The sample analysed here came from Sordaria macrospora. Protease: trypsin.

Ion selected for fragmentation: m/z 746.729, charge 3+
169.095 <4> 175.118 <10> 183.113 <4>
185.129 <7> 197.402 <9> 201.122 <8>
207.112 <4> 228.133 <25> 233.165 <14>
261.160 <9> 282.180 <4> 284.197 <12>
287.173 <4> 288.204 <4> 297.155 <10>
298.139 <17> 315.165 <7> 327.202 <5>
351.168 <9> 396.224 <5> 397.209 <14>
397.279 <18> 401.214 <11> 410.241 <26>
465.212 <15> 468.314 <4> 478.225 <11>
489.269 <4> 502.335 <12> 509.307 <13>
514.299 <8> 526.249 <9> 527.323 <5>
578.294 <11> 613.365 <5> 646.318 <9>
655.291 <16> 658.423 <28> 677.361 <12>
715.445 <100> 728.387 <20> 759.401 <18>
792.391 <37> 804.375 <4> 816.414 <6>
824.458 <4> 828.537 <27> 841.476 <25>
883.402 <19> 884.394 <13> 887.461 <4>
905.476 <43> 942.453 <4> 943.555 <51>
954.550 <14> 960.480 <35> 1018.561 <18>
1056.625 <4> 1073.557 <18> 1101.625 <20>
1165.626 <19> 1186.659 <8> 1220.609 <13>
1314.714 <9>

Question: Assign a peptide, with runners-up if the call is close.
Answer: SFKDPAIGSGIFLLDVLNGM[Oxidation]K
Chance of being right: 90%

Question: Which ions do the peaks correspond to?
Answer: 905.476 (y_8), 792.391 (y_7), 960.480 (b_10), 841.476 (y_8-CH4SO), 728.387 (y_7-CH4SO), 1101.625 (y_10-CH4SO), 1165.626 (y_10), 1018.561 (y_9), 1073.557 (b_11), 759.401 (b_7), 465.212 (y_4), 397.209 (int. DPAI), 1220.609 (b_12), 677.361 (y_6), 578.294 (y_5), 401.214 (y_4-CH4SO), 478.225 (b_4), 646.318 (b_6), 351.168 (y_3), 514.299 (y_5-CH4SO), 315.165 (int. IGSG), 816.414 (b_8), 613.365 (y_6-CH4SO), 207.112 (a_2), 287.173 (y_3-CH4SO), 942.453 (b_10-H2O), 887.461 (y_8-H2O), 489.269 (int. FLLD), 282.180 (int. PAI)
Probably mixed in: INVTVPEAVEEIDIGGVTLIR (3+, m/z 746.42): 175.118 (y_1), 228.133 (b_2), 288.204 (y_2), 327.202 (b_3), 502.335 (y_4), 658.423 (y_6), 715.445 (y_7), 943.555 (y_9)